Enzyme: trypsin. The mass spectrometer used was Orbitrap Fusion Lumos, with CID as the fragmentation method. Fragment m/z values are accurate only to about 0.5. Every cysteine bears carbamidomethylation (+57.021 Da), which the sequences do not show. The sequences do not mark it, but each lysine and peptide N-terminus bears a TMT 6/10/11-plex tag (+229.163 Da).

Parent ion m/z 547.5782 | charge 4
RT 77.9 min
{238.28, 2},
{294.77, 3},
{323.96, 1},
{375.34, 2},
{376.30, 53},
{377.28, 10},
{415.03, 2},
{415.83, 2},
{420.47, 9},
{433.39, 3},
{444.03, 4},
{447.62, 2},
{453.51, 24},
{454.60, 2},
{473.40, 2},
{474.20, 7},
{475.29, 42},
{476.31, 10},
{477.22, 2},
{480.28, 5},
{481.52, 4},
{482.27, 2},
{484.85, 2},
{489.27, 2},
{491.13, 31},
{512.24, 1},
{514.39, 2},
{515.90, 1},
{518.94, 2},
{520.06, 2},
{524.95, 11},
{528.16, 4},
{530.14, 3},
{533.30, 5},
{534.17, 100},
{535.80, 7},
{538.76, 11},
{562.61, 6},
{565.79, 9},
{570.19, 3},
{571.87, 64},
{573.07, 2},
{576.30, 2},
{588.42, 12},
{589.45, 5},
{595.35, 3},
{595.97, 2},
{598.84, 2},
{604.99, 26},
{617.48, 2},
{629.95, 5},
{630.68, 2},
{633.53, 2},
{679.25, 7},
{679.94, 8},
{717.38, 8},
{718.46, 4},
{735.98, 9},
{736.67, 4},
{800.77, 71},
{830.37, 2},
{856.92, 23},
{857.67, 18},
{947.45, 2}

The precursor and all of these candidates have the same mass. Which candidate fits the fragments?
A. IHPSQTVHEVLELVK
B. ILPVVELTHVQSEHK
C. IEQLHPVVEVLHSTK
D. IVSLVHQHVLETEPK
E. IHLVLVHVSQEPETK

Best fit: A

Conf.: very strong
Labelled peaks: b12^3 = 534.17, b12^2 = 800.77, b13^3 = 571.87, y1 = 376.30, y2 = 475.29, b11^3 = 491.13, b14^3 = 604.99, b10^3 = 453.51, b13^2 = 856.92, y3 = 588.42, y1 M+1 = 377.28, y2 M+1 = 476.31, b11^2 = 735.98, b9^3 = 420.47, y4 = 717.38, b2 = 480.28, y3 M+1 = 589.45, b9^2 = 629.95, y4 M+1 = 718.46, y3^2 = 294.77, y5^2 = 415.83